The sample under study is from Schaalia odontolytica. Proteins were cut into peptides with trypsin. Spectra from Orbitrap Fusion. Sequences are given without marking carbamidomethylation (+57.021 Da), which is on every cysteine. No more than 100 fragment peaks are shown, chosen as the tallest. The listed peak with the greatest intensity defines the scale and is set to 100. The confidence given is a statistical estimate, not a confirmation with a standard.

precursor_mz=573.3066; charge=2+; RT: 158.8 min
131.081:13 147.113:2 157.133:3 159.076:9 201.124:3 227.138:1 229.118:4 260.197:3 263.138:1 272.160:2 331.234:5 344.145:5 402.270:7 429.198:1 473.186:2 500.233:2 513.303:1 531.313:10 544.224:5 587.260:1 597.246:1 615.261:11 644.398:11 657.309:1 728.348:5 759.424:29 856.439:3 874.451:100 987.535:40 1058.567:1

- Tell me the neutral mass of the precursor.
  Take the m/z, subtract 1.00728, multiply what remains by 2, and you get 1144.599 Da.

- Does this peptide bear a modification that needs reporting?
  No modifications to list.

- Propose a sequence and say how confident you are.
  SAIDDIEAALK (99%)

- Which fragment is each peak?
  a2 at 131.081, y1 at 147.113, b2 at 159.076, int. ID-CO at 201.124, int. ID at 229.118, y2 at 260.197, b3 at 272.160, y3 at 331.234, int. IDD at 344.145, y4 at 402.270, int. DIEA at 429.198, int. DDIE at 473.186, y5-H2O at 513.303, y5 at 531.313, y6 at 644.398, y7 at 759.424, y8-H2O at 856.439, y8 at 874.451, y9 at 987.535, y10 at 1058.567

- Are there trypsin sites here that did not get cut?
  No site was missed.

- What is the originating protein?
  Translation initiation factor IF-2 (infB, A0A2I1I002), residues 831 to 841.

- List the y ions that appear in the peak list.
  y1, y2, y3, y4, y5, y6, y7, y8, y9 and y10.

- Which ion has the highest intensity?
  The signal at m/z 874.451 is annotated y8: the last 8 residues (DDIEAALK), charge 1+.